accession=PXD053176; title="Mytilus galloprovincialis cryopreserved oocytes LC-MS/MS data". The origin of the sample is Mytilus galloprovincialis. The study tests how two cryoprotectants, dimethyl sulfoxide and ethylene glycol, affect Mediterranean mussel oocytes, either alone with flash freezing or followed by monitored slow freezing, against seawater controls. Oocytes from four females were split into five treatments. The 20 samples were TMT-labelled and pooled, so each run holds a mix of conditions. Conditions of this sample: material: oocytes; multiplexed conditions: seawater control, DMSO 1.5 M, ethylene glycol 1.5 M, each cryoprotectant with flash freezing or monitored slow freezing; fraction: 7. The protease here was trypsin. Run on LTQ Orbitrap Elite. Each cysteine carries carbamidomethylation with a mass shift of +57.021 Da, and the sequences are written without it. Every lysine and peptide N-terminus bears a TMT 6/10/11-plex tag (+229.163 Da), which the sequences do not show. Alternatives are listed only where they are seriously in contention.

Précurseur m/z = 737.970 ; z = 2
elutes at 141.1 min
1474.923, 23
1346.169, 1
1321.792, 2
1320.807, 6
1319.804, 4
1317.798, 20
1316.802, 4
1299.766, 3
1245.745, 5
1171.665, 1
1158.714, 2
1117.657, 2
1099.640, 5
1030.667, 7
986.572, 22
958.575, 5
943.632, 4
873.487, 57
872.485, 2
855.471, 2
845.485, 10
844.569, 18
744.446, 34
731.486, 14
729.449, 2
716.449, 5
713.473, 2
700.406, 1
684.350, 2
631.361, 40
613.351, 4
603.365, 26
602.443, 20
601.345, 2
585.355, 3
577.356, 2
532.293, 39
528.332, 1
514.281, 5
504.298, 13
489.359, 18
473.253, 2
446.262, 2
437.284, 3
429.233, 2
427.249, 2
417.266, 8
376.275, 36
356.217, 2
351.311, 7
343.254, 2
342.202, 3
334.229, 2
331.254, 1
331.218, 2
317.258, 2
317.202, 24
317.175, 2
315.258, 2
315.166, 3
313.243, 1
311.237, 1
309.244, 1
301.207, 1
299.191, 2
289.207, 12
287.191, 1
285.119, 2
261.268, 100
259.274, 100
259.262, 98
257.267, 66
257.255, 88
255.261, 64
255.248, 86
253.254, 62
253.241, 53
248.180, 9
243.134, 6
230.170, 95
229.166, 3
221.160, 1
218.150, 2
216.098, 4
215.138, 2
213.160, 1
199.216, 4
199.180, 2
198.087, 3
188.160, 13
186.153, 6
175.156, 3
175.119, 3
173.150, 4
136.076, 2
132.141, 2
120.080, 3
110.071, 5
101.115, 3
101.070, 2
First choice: SQSVLELLK - secure, 99%
Elemental formula: C61[13C]8H121N13[15N]2O19
Theoretical neutral mass: 1473.9172 Da
Bond coverage: 8 of 8
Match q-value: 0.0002
Protein's organism: Mytilus galloprovincialis
Observed mass: 1473.925 Da
Identified fragments:
  101.070 Q immonium
  230.170 cleaved tag
  289.207 a1
  315.166 internal-QSV
  317.202 b1
  342.202 internal-VLE
  356.217 internal-LEL
  376.275 y1
  417.266 a2
  427.249 b2-H2O
  429.233 internal-SVLE
  489.359 y2
  504.298 a3
  514.281 b3-H2O
  532.293 b3
  602.443 y3
  603.365 a4
  613.351 b4-H2O
  631.361 b4
  713.473 y4-H2O
  716.449 a5
  729.449 precursor-NH3²⁺
  731.486 y4
  744.446 b5
  844.569 y5
  855.471 b6-H2O
  873.487 b6
  943.632 y6
  958.575 a7
  986.572 b7
  1030.667 y7
  1474.923 precursor